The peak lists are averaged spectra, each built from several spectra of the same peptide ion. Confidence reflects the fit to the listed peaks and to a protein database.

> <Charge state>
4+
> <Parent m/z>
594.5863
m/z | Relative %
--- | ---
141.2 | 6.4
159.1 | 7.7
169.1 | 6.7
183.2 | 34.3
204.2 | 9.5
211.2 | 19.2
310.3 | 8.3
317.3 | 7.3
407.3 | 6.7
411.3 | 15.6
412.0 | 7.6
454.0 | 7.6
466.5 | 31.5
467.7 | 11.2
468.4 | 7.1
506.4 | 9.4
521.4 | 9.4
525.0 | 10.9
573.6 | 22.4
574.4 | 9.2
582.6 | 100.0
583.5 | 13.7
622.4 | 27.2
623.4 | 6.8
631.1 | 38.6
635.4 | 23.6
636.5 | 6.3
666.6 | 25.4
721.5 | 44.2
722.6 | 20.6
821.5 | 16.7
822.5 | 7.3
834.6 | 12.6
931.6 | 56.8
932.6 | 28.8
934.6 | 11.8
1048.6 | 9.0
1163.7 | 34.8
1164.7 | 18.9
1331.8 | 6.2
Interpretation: RLHVEWINDPAIPIVTGFLGK - almost certain
Elemental formula: C112H175N29O28
Calculated mass: 2374.3161 Da
Explained intensity: 82%
Bond coverage: 16 of 20
Order not fixed by the main ion series: R1-H3, G17-F18, G20-K21
Ion assignments:
204.2	y2
317.3	y3
407.3	b3
411.3	b6(2+)
466.5	y9(2+)
506.4	b4
521.4	y5
525.0	b8(2+)
573.6	b9-H2O(2+)
582.6	b9(2+)
622.4	y6
623.4	y6 13C
631.1	b10(2+)
635.4	b5
636.5	b5 13C
666.6	b11(2+)
721.5	y7
722.6	y7 13C
821.5	b6
822.5	b6 13C
834.6	y8
931.6	y9
932.6	y9 13C
934.6	b7
1048.6	b8
1163.7	b9
1164.7	b9 13C
1331.8	b11

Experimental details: The biological material was derived from Zea mays. Fragmentation used: HCD. Fragment m/z values are accurate only to about 0.5.